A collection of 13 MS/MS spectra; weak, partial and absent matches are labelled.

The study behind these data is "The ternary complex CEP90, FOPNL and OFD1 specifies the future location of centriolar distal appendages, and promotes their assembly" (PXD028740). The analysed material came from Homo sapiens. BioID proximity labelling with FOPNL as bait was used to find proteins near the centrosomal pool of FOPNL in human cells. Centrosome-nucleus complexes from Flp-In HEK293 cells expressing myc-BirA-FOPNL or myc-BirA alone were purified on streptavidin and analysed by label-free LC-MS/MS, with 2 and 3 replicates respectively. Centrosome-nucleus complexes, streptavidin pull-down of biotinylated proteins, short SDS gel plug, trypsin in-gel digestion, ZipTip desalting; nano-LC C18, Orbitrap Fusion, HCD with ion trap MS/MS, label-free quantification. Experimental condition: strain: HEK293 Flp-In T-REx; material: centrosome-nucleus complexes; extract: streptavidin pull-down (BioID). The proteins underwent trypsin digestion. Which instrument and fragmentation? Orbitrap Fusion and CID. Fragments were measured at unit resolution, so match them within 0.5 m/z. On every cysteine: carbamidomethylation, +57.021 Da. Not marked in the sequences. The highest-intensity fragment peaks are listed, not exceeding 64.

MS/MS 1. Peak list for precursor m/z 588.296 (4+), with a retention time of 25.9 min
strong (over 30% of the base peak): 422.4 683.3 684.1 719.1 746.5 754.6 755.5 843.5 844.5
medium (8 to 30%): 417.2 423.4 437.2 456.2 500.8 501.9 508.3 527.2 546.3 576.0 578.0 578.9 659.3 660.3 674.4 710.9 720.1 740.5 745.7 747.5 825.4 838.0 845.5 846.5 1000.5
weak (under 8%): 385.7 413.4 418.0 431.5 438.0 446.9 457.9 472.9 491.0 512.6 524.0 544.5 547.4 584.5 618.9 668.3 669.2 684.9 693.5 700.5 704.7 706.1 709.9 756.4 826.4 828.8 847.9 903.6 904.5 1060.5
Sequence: KH[+15.9949]HLQPENPGPGGAAPSLEQNR, less likely, 35% / KHH[+15.9949]LQPENPGPGGAAPSLEQNR, less likely, 35%
Localization is not certain.
Interpreted peaks (first sequence): 417.2: y3; 546.3: y4; 659.3: y5; 746.5: y6; 843.5: y7; 422.4: y7^2; 1000.5: b8; 500.8: b8^2; 578.0: b10^2; 437.2: b12^3; 683.3: b13^2; 456.2: b13^3; 719.1: b14^2; 754.6: b15^2; 825.4: y7-18; 674.4: b13-18^2; 547.4: y4 13C; 747.5: y6 13C; 844.5: y7 13C

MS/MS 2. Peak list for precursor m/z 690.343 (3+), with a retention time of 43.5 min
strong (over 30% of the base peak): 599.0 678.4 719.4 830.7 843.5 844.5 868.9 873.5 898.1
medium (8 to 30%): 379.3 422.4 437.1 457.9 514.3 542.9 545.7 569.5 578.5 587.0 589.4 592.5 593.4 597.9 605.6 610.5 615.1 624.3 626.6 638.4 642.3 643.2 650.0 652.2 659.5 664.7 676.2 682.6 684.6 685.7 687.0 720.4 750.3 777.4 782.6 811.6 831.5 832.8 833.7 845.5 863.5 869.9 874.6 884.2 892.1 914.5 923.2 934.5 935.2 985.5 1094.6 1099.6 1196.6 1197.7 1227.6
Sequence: HLQPENPGPGGAAPSLEQNR, almost certain, 99%
Cleavages seen: 9 of 19 | Protein's organism: Homo sapiens
Interpreted peaks: 659.5: y5; 843.5: y7; 422.4: y7^2; 914.5: y8; 457.9: y8^2; 985.5: y9; 1099.6: y11; 1196.6: y12; 599.0: y12^2; 379.3: b3; 719.4: b6; 873.5: b8; 514.3: b10^2; 542.9: b11^2; 578.5: b12^2; 642.3: y5-17; 569.5: b12-18^2; 684.6: p-18^3; 720.4: b6 13C; 844.5: y7 13C; 874.6: b8 13C; 1197.7: y12 13C

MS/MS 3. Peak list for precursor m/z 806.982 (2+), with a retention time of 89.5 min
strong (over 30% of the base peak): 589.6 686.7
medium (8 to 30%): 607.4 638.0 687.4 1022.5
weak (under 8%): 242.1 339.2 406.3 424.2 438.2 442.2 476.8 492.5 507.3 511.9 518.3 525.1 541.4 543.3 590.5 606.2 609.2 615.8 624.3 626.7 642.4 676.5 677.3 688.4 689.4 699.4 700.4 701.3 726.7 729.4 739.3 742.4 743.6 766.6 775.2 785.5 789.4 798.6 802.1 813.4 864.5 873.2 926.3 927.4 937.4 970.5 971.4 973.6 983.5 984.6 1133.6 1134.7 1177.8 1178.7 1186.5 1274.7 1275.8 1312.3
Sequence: QLPPPPPPIPPPRPL, less likely, 35%
Interpreted peaks: 676.5: y6; 789.4: y7; 983.5: y9; 1177.8: y11; 589.6: y11^2; 1274.7: y12; 638.0: y12^2; 686.7: y13^2; 242.1: b2; 339.2: b3; 937.4: b9; 1178.7: y11 13C

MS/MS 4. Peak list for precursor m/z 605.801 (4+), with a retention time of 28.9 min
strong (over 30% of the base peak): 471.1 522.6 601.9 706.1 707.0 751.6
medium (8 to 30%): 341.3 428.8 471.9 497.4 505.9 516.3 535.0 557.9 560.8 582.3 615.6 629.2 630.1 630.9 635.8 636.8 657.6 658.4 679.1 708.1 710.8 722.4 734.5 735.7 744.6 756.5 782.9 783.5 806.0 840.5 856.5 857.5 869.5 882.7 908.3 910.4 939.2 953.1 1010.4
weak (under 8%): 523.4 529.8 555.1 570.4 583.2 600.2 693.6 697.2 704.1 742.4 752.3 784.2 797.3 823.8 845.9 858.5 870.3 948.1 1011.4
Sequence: HHLQPENPGPGGAAPSLEQN[+0.9840]RGR, about even, 55% / HHLQPENPGPGGAAPSLEQ[+0.9840]NRGR, less likely, 30%
Localization is not certain.
Protein's organism: Homo sapiens
Interpreted peaks (first sequence): 629.2: y12^2; 657.6: y13^2; 706.1: y14^2; 471.1: y14^3; 734.5: y15^2; 782.9: y16^2; 522.6: y16^3; 953.1: y19^2; 516.3: b4; 856.5: b7; 428.8: b7^2; 1010.4: b9; 505.9: b9^2; 1011.4: b9 13C

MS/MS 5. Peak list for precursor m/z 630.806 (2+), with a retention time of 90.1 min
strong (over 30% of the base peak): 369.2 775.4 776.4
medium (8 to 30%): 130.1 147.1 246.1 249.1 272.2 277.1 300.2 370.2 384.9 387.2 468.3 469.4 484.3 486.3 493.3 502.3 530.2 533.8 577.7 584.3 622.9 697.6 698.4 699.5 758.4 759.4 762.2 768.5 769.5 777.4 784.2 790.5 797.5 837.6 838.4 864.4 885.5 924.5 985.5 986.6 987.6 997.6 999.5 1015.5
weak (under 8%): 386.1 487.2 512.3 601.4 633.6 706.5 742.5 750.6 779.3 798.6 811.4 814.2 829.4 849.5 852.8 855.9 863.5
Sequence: IWSVPNASCVQ, almost certain, 99%
Cleavages seen: 6 of 10 | Protein's organism: Homo sapiens
Interpreted peaks: 147.1: y1; 246.1: y2; 493.3: y4; 775.4: y7; 300.2: b2; 387.2: b3; 486.3: b4; 768.5: b7; 1015.5: b9; 130.1: y1-17; 758.4: y7-17; 369.2: b3-18; 468.3: b4-18; 272.2: a2; 469.4: b4-18 13C; 776.4: y7 13C

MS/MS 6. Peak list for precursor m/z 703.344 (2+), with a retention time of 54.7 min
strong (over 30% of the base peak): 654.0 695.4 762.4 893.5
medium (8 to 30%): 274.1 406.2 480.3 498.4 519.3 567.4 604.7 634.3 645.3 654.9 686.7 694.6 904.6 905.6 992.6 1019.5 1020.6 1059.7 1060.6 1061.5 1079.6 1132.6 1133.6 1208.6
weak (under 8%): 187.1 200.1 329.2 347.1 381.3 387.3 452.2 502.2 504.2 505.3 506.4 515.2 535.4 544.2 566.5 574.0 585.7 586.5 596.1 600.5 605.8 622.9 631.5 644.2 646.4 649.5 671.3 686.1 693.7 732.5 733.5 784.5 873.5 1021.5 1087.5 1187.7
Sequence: SGELN[+0.9840]GDQVSLGTK, highly likely, 90%
Cleavages seen: 6 of 13 | Protein's organism: Homo sapiens
Interpreted peaks: 505.3: y5; 732.5: y7; 904.6: y9; 1019.5: y10; 1132.6: y11; 631.5: y12^2; 274.1: b3; 387.3: b4; 502.2: b5; 873.5: a9; 694.6: p-18^2; 1020.6: y10 13C; 1133.6: y11 13C

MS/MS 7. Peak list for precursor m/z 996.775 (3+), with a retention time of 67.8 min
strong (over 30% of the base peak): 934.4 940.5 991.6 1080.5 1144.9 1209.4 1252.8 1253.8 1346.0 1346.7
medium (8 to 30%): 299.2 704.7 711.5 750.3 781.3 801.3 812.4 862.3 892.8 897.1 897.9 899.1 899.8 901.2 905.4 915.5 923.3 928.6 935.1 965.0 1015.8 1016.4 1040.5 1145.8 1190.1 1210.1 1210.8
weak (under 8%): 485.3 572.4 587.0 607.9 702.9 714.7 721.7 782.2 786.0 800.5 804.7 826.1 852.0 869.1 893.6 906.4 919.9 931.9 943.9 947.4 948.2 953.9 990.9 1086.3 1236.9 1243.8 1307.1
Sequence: GIQWSEEETEDEEEEKEVTPESGPPK, highly likely, 90%
Cleavages seen: 10 of 25 | Protein's organism: Homo sapiens
Interpreted peaks: 711.5: y7; 812.4: y8; 1040.5: y10; 965.0: y17^2; 1015.8: y18^2; 1080.5: y19^2; 1144.9: y20^2; 1209.4: y21^2; 1346.0: y23^2; 940.5: y24^3; 299.2: b3; 572.4: b5; 1252.8: y22^2 or b21^2; 990.9: p-18^3

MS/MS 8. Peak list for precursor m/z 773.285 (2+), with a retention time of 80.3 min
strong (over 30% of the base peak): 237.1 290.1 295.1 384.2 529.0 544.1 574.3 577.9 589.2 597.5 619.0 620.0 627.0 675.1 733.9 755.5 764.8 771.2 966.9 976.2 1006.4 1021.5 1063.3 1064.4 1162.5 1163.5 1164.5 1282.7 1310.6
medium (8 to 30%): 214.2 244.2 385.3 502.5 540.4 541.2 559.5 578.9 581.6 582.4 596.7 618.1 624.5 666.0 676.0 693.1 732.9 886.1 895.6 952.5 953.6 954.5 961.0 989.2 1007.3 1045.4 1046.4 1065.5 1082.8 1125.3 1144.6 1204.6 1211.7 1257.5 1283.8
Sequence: ECPSDECGAGVFM[+15.9949]A, about even, 60%
Interpreted peaks: 237.1: y2; 384.2: y3; 540.4: y5; 290.1: b2; 589.2: b5; 1006.4: b9; 1063.3: b10; 1162.5: b11; 1045.4: b10-18; 385.3: y3 13C; 1064.4: b10 13C

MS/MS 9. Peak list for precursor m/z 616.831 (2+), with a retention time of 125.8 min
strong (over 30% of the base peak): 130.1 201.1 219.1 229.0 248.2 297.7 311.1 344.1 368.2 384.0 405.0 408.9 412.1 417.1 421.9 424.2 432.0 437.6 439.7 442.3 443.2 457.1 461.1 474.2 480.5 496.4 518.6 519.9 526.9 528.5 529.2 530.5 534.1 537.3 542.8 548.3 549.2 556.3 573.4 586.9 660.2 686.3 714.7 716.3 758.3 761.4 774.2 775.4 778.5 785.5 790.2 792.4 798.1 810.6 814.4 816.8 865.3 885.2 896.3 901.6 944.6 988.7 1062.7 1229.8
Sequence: VDNMIIQSISL, almost certain, 99%
Cleavages seen: 5 of 10 | Protein's organism: Homo sapiens
Interpreted peaks: 219.1: y2; 660.2: y6; 686.3: b6; 814.4: b7; 901.6: b8; 311.1: b3-18

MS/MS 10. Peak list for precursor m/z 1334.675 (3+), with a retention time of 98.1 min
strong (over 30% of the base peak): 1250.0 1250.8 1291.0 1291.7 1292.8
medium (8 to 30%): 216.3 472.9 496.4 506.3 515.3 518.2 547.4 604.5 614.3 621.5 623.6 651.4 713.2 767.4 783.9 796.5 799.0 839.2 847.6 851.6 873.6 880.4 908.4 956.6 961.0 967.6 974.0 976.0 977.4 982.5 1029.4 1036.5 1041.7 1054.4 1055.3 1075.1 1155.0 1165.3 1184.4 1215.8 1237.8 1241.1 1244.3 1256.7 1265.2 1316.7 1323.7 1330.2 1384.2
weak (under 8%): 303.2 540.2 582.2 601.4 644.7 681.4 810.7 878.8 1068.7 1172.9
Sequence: no confident match

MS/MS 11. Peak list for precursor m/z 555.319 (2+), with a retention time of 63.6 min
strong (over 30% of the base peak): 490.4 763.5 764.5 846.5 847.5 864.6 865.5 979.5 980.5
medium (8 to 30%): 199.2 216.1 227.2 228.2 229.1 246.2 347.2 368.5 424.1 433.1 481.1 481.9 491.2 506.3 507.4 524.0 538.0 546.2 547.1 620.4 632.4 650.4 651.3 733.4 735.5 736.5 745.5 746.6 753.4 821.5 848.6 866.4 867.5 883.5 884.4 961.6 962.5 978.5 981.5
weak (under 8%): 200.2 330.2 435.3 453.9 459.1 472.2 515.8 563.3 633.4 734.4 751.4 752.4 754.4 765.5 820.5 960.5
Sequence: LIAHAGSLTNL, almost certain, 99%
Cleavages seen: 8 of 10 | Protein's organism: Homo sapiens
Interpreted peaks: 246.2: y2; 347.2: y3; 883.5: y9; 227.2: b2; 435.3: b4; 506.3: b5; 563.3: b6; 650.4: b7; 763.5: b8; 864.6: b9; 978.5: b10; 228.2: y2-18; 229.1: y2-17; 330.2: y3-17; 979.5: y10-17; 632.4: b7-18; 745.5: b8-18; 846.5: b9-18; 960.5: b10-18; 961.6: b10-17; 199.2: a2; 735.5: a8; 651.3: b7 13C; 746.6: b8-18 13C; 962.5: b10-17 13C

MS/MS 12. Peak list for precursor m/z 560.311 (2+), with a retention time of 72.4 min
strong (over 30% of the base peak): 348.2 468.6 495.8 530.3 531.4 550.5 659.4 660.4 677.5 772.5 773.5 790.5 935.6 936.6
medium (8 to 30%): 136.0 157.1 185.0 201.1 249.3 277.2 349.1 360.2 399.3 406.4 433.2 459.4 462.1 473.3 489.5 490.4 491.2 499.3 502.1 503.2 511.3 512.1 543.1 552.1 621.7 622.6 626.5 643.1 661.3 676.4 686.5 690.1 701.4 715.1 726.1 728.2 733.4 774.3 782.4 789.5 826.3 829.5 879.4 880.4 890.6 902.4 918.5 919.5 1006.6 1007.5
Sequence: LAYLEGLQGR, almost certain, 99%
Cleavages seen: 7 of 9 | Protein's organism: Homo sapiens
Interpreted peaks: 360.2: y3; 473.3: y4; 530.3: y5; 659.4: y6; 772.5: y7; 935.6: y8; 468.6: y8^2; 1006.6: y9; 185.0: b2; 348.2: b3; 918.5: y8-17; 157.1: a2 or y1-18; 136.0: imm Y; 531.4: y5 13C

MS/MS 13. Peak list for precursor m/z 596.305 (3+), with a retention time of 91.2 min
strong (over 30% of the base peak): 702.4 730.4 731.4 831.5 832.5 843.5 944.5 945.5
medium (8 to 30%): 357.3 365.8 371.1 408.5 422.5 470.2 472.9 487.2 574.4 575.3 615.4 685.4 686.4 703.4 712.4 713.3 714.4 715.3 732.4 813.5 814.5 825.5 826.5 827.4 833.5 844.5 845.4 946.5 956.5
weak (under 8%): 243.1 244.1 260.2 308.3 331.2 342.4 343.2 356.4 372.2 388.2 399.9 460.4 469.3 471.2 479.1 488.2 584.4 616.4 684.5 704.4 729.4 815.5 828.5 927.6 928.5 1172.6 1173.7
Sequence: QMQVQDILEQNEALK, almost certain, 99%
Cleavages seen: 10 of 14 | Protein's organism: Homo sapiens
Interpreted peaks: 331.2: y3; 460.4: y4; 574.4: y5; 702.4: y6; 831.5: y7; 944.5: y8; 472.9: y8^2; 1172.6: y10; 388.2: b3; 487.2: b4; 615.4: b5; 730.4: b6; 365.8: b6^2; 843.5: b7; 422.5: b7^2; 956.5: b8; 684.5: y6-18; 685.4: y6-17; 813.5: y7-18; 927.6: y8-17; 371.1: b3-17; 469.3: b4-18; 712.4: b6-18; 713.3: b6-17; 825.5: b7-18; 488.2: b4 13C; 575.3: y5 13C; 616.4: b5 13C; 686.4: y6-17 13C; 703.4: y6 13C; 714.4: b6-17 13C; 731.4: b6 13C; 832.5: y7 13C; 1173.7: y10 13C